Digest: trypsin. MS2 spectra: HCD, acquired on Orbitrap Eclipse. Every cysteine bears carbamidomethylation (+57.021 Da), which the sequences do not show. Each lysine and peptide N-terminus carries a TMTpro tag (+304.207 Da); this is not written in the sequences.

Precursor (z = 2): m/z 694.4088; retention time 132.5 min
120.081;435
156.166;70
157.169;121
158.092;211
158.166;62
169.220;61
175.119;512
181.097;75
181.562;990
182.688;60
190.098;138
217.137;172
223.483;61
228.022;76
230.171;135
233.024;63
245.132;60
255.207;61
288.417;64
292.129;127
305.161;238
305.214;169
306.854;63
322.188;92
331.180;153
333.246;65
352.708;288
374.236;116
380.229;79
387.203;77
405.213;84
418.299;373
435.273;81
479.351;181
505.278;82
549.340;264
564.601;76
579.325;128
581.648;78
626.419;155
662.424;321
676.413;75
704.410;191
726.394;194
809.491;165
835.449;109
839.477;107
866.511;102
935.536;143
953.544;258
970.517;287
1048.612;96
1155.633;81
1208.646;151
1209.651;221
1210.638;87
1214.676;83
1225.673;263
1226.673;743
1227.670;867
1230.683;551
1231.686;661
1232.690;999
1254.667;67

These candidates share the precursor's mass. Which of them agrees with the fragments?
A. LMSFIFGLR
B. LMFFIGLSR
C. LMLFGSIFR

C, peptide LMLFGSIFR. Matched b and y fragment ions: 5 for A, 5 for B and 13 for C.

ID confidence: very high
Assigned peaks: 120.081 immonium F | 158.092 y1-NH3+ | 175.119 y1+ | 292.129 internal-FGS | 305.161 y2-NH3+ | 305.214 intact tag | 322.188 y2+ | 405.213 internal-LFGS | 418.299 b1+ | 435.273 y3+ | 505.278 y4-NH3+ | 549.340 b2+ | 579.325 y5+ | 662.424 b3+ | 726.394 y6+ | 809.491 b4+ | 839.477 y7+ | 866.511 b5+ | 935.536 b6-H2O+ | 953.544 b6+ | 970.517 y8+ | 1048.612 b7-H2O+